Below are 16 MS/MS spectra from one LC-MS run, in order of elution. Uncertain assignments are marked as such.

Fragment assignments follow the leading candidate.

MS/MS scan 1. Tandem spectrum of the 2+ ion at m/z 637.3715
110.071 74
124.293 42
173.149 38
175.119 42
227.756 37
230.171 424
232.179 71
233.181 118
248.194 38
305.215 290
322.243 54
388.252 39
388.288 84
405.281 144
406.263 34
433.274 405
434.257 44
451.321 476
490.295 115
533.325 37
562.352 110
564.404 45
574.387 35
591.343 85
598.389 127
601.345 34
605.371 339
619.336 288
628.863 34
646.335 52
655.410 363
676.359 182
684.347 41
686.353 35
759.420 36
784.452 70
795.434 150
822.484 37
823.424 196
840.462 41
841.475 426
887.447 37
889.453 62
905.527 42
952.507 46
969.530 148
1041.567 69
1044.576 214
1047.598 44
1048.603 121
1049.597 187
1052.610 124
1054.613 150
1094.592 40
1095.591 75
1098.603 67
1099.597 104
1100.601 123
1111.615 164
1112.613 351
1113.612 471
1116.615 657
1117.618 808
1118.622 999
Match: unidentified

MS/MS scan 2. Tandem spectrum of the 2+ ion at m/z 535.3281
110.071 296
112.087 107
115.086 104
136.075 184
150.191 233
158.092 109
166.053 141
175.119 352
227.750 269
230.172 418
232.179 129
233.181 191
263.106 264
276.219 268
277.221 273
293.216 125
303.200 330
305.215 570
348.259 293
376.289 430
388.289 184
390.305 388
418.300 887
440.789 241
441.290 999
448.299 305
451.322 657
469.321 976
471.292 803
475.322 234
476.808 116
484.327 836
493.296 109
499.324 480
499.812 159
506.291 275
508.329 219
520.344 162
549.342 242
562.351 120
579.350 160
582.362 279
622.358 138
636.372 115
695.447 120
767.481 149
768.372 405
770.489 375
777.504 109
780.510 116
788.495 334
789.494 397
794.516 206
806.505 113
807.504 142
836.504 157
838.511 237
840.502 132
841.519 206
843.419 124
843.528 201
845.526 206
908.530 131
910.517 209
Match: unknown

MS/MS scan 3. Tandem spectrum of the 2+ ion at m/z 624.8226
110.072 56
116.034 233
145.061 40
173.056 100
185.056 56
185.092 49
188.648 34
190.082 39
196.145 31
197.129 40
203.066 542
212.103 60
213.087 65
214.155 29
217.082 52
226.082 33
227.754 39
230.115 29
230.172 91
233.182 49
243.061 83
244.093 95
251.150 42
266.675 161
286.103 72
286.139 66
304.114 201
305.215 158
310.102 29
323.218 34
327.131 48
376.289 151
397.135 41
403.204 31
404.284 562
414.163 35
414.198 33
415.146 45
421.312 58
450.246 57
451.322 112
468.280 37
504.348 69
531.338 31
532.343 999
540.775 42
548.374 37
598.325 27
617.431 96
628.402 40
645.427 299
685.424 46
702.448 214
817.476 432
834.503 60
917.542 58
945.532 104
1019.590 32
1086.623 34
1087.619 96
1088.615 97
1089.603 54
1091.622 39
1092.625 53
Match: not identified

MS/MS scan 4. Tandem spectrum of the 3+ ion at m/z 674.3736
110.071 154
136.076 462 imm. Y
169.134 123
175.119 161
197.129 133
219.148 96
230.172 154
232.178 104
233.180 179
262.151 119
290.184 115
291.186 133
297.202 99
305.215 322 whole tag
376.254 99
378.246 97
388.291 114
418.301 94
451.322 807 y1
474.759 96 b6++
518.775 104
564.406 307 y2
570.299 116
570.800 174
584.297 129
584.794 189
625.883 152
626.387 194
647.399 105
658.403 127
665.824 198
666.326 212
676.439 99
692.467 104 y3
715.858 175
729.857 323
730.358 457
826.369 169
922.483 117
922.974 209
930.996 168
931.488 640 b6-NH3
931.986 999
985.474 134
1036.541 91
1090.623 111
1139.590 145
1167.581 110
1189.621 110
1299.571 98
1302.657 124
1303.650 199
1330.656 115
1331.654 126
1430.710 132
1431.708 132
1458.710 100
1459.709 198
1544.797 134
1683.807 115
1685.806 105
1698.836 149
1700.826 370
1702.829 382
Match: (+304.21)-SRAEAESMYQIK(+304.21)
Est. probability: 40%

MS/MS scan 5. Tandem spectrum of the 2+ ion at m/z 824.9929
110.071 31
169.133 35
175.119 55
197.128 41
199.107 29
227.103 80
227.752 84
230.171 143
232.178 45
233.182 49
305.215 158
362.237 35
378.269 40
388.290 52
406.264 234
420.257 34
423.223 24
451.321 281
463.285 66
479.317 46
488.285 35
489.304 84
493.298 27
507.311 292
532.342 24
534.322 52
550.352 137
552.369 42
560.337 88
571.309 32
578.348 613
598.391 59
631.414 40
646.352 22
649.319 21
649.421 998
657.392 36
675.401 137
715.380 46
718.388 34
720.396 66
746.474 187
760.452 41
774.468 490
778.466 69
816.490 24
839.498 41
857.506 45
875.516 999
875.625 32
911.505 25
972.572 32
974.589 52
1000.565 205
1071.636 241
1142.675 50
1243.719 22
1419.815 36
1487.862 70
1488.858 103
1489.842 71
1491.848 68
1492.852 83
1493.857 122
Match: unknown

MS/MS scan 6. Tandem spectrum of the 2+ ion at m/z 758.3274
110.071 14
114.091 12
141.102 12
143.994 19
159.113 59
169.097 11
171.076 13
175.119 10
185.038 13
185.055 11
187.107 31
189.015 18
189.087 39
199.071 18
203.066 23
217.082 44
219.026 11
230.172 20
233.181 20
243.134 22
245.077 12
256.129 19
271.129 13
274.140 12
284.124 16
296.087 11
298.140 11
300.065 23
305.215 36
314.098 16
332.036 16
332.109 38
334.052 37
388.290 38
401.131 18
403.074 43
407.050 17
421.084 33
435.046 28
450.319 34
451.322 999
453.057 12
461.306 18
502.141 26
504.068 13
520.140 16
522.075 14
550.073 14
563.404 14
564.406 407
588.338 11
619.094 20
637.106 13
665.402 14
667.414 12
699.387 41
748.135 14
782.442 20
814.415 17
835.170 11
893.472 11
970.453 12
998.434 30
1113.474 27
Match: unassigned

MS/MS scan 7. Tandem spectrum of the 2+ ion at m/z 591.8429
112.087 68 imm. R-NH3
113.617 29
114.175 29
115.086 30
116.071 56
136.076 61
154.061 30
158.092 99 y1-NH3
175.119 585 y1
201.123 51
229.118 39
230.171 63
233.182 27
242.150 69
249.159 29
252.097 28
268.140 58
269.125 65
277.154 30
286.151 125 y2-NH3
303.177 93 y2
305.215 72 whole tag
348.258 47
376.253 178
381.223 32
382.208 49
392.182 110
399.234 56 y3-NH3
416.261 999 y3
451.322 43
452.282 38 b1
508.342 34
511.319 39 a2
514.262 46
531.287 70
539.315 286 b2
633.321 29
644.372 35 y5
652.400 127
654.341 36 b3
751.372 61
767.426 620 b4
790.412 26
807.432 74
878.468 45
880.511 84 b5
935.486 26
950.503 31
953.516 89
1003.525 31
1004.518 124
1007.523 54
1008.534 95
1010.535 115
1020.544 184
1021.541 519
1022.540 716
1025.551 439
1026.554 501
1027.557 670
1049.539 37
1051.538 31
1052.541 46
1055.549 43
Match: (+304.21)-FSDLLQR
Est. probability: 85%

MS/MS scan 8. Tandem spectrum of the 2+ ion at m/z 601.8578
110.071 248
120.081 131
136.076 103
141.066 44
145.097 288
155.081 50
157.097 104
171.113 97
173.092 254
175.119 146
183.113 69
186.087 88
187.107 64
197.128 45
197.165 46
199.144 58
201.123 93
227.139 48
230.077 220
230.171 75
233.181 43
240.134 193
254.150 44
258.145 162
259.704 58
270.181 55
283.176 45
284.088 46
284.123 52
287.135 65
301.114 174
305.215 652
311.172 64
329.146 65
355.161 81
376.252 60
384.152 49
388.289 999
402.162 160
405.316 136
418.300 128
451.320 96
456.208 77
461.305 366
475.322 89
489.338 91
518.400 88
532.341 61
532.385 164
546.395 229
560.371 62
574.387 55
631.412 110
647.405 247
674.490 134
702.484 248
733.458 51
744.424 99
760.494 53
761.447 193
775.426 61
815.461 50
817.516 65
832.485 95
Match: unassigned

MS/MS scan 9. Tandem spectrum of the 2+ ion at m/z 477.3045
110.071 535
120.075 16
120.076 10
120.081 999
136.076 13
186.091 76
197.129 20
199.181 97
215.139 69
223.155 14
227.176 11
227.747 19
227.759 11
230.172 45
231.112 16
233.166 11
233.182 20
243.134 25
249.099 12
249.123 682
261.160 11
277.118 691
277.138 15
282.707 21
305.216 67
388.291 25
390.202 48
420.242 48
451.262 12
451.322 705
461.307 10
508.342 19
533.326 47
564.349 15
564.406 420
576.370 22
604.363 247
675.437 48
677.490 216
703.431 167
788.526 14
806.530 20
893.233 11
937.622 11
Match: none found

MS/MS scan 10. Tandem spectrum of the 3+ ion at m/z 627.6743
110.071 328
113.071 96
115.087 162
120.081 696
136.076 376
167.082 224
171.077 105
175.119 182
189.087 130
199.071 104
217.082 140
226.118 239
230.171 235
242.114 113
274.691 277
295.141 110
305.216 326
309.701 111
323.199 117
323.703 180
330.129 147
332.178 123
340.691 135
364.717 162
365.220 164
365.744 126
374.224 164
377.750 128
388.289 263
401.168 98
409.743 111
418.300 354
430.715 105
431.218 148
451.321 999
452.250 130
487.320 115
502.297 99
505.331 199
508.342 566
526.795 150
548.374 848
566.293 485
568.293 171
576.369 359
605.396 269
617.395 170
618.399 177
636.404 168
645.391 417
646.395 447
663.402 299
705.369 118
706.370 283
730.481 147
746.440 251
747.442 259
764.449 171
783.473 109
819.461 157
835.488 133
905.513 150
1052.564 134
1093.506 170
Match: no confident match

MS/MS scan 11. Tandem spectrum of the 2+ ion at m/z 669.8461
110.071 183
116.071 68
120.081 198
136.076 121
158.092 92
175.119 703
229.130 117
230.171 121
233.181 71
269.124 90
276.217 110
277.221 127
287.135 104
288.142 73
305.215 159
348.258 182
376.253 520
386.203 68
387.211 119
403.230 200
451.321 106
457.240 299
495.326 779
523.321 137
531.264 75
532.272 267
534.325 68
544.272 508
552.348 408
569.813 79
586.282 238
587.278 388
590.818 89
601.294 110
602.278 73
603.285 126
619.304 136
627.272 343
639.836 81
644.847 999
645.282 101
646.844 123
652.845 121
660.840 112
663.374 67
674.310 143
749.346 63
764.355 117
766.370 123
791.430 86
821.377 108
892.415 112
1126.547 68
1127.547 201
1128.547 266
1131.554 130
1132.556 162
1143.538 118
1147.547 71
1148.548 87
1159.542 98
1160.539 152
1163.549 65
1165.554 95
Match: not identified

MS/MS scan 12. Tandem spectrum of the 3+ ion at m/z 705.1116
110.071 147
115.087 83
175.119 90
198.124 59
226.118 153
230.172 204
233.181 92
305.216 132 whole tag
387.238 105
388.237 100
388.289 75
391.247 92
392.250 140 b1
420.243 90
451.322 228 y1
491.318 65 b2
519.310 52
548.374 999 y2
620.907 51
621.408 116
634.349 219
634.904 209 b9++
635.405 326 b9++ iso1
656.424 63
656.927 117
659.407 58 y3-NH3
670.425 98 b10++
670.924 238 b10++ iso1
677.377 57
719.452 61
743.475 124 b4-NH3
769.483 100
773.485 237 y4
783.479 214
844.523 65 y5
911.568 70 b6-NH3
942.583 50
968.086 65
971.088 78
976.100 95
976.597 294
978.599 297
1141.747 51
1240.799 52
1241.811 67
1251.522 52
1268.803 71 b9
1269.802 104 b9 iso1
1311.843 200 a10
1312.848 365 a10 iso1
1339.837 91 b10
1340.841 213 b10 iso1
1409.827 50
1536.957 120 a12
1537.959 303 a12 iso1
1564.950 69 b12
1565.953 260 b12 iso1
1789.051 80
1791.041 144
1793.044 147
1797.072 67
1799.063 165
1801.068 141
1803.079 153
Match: (+304.21)-SVLRPAVLQAPQPK(+304.21) as its M+1 isotope
Est. probability: 85%

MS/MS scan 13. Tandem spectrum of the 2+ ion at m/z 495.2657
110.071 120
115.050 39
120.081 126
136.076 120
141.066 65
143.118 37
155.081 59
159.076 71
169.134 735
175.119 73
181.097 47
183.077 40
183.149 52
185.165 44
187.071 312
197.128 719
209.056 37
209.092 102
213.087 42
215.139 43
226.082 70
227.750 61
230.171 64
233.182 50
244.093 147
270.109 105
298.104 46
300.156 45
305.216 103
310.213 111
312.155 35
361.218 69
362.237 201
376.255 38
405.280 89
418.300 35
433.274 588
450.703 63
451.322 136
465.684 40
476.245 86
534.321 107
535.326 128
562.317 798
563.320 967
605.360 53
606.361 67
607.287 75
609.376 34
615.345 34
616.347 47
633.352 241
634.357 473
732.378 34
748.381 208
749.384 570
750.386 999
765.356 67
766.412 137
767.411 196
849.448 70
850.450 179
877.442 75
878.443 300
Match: not identified

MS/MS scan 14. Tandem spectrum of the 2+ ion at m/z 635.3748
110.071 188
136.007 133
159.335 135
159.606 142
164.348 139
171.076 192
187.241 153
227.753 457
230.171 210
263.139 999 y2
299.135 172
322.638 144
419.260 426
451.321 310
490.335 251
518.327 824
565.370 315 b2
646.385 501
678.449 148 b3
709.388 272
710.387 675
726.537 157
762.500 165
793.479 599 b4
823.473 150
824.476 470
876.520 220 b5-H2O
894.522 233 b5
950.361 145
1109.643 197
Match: (+304.21)-LFLDTLPF
Est. probability: 75%

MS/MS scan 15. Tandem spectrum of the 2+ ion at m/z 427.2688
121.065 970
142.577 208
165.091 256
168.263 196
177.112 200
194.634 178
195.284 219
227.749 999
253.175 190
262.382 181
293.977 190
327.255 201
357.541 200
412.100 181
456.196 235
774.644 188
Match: unassigned

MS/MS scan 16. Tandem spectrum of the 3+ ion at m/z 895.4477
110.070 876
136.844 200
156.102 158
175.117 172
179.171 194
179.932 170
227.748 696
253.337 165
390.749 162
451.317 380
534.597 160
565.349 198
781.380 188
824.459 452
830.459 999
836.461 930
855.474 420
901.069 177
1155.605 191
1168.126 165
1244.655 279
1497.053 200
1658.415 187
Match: none found

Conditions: This one is from Homo sapiens. Sample conditions: material: cells. Proteolysis was carried out with trypsin. How were the ions fragmented? By HCD.